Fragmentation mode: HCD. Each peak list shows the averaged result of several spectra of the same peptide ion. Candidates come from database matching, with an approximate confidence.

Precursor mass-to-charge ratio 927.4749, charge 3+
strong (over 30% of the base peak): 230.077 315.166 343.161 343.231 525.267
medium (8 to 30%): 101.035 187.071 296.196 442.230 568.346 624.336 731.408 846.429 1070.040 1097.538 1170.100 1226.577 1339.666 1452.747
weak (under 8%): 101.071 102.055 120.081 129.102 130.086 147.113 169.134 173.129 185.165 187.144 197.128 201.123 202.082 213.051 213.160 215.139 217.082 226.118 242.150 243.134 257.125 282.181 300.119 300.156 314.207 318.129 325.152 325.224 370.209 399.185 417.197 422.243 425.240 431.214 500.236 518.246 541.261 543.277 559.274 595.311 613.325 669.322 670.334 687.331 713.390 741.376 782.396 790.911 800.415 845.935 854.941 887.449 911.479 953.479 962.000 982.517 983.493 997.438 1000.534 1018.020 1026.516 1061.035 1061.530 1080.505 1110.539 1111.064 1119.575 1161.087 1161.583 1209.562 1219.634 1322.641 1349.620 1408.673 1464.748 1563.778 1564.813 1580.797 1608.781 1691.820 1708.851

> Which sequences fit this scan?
{"[Carbamyl]-GELVTVSETLQQILENHDYPQPVK": "99%"}

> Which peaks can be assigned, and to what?
147.113	y1
343.231	y3
568.346	y5
731.408	y6
846.429	y7
983.493	y8
1097.538	y9
1226.577	y10
1339.666	y11
670.334	y11^2
1452.747	y12
1580.797	y13
790.911	y13^2
1708.851	y14
854.941	y14^2
911.479	y15^2
962.000	y16^2
1026.516	y17^2
1070.040	y18^2
1119.575	y19^2
1170.100	y20^2
101.035	b1
230.077	b2
343.161	b3
442.230	b4
543.277	b5
129.102	y1-H2O
130.086	y1-NH3
325.224	y3-H2O
1080.505	y9-NH3
1209.562	y10-NH3
1322.641	y11-NH3
1563.778	y13-NH3
782.396	y13-NH3^2
845.935	y14-H2O^2
953.479	y16-NH3^2
1018.020	y17-NH3^2
1061.035	y18-H2O^2
1061.530	y18-NH3^2
1111.064	y19-NH3^2
1161.087	y20-H2O^2
1161.583	y20-NH3^2
325.152	b3-H2O
525.267	b5-H2O
624.336	b6-H2O
202.082	a2
315.166	a3
169.134	internal PV-CO
173.129	internal VT-CO
185.165	internal LV-CO
187.144	internal TL-CO
197.128	internal PV
201.123	internal VT
213.160	internal LV
215.139	internal TL
217.082	internal SE
226.118	internal PQ
242.150	internal LQ
243.134	internal EL
257.125	internal QQ
296.196	internal LVT-H2O
300.119	internal SET-H2O
314.207	internal LVT
318.129	internal SET
370.209	internal LQQ
417.197	internal TVSE
422.243	internal PQPV
431.214	internal SETL
101.071	imm Q
102.055	imm E

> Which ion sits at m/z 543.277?
m/z 543.277 = b5; the first 5 residues (GELVT), charge 1+.

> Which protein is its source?
33 kDa chaperonin (hslO, P0A6Y5), residues 19 to 42.

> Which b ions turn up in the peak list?
b1, b2, b3, b4 and b5.

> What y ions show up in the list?
y1, y3, y5, y6, y7, y8, y9, y10, y11, y12, y13, y14, y15, y16, y17, y18, y19 and y20.